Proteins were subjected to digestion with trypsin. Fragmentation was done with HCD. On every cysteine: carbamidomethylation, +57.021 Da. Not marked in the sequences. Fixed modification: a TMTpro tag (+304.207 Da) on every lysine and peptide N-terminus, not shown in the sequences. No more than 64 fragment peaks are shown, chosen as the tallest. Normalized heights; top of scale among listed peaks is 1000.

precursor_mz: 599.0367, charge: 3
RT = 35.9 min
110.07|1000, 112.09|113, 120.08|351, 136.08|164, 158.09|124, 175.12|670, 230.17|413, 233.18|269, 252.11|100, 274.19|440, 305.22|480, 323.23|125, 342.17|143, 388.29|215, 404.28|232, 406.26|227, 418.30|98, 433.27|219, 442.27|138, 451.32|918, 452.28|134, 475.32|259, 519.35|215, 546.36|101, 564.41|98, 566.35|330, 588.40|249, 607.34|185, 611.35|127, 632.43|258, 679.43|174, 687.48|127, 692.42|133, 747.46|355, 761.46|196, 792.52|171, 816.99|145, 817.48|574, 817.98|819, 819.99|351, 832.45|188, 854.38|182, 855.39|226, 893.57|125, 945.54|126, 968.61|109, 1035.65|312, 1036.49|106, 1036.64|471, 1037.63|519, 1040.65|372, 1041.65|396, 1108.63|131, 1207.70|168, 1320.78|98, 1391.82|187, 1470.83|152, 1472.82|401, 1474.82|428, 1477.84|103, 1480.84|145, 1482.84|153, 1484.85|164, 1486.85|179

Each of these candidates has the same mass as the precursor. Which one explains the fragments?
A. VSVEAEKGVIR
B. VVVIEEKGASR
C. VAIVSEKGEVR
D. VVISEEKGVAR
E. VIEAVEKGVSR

Answer: C
Tally of matched b and y ions: 3 for A, 3 for B, 11 for C, 3 for D and 3 for E.

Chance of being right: 99%
Identified fragments: y1+ = 175.12, cleaved tag = 305.22, y2+ = 274.19, b2+ = 475.32, b3+ = 588.40, b1+ = 404.28, b9++ = 761.46, y10+ = 1391.82, y8+ = 1207.70, y7+ = 1108.63, b4+ = 687.48, y1-NH3+ = 158.09, imm(R-NH3) = 112.09, y9+ = 1320.78